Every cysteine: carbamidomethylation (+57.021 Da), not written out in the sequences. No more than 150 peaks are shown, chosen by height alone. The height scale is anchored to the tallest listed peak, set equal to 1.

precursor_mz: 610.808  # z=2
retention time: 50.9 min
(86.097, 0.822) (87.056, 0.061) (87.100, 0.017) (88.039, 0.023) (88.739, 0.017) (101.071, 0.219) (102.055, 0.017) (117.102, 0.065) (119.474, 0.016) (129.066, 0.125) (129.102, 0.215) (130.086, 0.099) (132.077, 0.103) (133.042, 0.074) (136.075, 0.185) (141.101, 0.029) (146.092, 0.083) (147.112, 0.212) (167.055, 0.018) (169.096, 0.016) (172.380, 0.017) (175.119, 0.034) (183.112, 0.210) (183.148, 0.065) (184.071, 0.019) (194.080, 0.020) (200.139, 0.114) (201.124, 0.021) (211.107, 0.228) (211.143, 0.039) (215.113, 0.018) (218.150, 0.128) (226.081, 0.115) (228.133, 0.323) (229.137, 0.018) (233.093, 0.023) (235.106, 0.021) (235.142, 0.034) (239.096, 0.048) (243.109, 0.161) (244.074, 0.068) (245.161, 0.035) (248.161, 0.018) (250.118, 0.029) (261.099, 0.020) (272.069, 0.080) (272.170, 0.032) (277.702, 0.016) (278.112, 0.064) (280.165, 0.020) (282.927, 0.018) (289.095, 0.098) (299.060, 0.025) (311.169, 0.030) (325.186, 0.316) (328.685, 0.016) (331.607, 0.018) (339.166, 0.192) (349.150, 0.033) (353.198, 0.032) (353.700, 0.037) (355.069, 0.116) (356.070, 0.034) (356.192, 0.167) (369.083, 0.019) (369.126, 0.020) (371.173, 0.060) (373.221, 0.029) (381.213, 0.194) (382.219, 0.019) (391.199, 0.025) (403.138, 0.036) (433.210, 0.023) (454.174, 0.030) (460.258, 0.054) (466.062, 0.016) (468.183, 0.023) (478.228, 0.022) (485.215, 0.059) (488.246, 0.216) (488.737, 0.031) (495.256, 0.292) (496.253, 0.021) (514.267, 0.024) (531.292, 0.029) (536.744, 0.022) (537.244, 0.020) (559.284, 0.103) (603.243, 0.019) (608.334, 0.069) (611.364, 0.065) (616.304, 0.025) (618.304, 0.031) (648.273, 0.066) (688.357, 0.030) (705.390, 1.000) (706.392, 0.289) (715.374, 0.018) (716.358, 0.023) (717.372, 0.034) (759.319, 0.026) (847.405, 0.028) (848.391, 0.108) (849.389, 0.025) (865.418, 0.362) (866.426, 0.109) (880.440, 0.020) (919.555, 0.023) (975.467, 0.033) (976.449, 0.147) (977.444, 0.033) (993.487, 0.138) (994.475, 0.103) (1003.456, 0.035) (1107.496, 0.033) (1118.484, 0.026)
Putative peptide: LNQCPLNYAK
Certainty: 99%
Modifications: only the fixed ones
Chemical formula: C53H85N15O16S
Explained intensity: 75%
Bonds covered: 8 of 9
Organism: Mytilus edulis
Annotation: 86.10 [imm L/I], 87.06 [imm N], 87.10 [imm L/I M+1], 101.07 [imm Q], 129.10 [y1-H2O], 130.09 [y1-NH3], 133.04 [imm C(cam)], 136.08 [imm Y], 147.11 [y1], 183.15 [int(PL-CO)], 200.14 [a2], 201.12 [y2-NH3], 211.11 [b2-NH3], 211.14 [int(PL)], 215.11 [int(NQ-CO)], 218.15 [y2], 228.13 [b2], 229.14 [b2 M+1], 235.11 [int(YA)], 243.11 [int(NQ)], 250.12 [int(NY-CO)], 261.10 [int(QC-CO)], 278.11 [int(NY)], 289.10 [int(QC)], 325.19 [int(PLN)], 339.17 [b3-NH3], 349.15 [int(NYA)], 353.20 [y6++], 356.19 [b3], 371.17 [int(CPL)], 381.21 [y3], 382.22 [y3 M+1], 391.20 [int(LNY)], 403.14 [int(NQC)], 433.21 [y7++], 478.23 [y4-NH3], 485.22 [int(CPLN)], 488.25 [int(PLNY)], 488.74 [y8-NH3++], 495.26 [y4], 559.28 [int(PLNYA)], 608.33 [y5], 688.36 [y6-NH3], 705.39 [y6], 706.39 [y6 M+1], 848.39 [y7-NH3], 849.39 [y7-NH3 M+1], 865.42 [y7], 866.43 [y7 M+1], 975.47 [a8], 976.45 [y8-NH3], 977.44 [y8-NH3 M+1], 993.49 [y8], 1003.46 [b8]

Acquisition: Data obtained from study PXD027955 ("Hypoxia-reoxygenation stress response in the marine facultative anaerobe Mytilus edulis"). The sample was prepared from Mytilus edulis. Sample conditions: material: digestive gland mitochondria; extract: phosphoprotein enrichment; treatment: normoxic control. The peptides come from proteins digested with trypsin. What were the spectra measured on? Q Exactive.